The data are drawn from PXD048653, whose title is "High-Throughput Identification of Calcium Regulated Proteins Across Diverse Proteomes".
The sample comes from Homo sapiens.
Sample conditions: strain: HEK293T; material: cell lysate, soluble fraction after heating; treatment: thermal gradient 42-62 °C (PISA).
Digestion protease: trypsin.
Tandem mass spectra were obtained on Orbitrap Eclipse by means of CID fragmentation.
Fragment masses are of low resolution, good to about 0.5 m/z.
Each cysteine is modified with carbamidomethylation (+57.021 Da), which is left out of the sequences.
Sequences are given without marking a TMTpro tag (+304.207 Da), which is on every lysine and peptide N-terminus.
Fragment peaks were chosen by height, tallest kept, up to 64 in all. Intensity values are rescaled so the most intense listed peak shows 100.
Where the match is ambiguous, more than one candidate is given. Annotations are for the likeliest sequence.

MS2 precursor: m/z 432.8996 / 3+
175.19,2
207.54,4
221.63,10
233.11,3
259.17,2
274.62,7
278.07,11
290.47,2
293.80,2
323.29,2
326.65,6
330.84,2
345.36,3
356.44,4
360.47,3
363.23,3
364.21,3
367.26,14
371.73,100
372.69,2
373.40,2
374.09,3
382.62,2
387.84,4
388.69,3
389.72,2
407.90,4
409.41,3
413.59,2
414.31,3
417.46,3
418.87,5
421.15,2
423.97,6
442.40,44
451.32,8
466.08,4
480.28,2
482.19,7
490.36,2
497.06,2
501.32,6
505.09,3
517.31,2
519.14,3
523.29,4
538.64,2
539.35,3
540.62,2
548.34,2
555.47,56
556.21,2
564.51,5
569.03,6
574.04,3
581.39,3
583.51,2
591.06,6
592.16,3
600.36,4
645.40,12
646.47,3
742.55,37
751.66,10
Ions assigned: y1 +R at 175.19, y4 +YFC at 645.40, y4²⁺ at 323.29, y5 +P at 742.55, y5²⁺ at 371.73, b1 +H at 442.40, b1²⁺ at 221.63, b2 +L at 555.47, b2²⁺ at 278.07, y4 iso1 at 646.47
Candidate: HLPYFCR, probability 90%
Molecular formula: C54[13C]7H90N14[15N]2O13S | Monoisotopic mass: 1295.6770 Da | Error: +0.0 ppm | Cleavages seen: 4 of 6 | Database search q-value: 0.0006 | Protein match: Riboflavin kinase (RFK, Q969G6) | Location: 3-9 | Taxon: Homo sapiens | Neutral mass: 1295.677 Da | Order not fixed by the main ion series: Y4-C6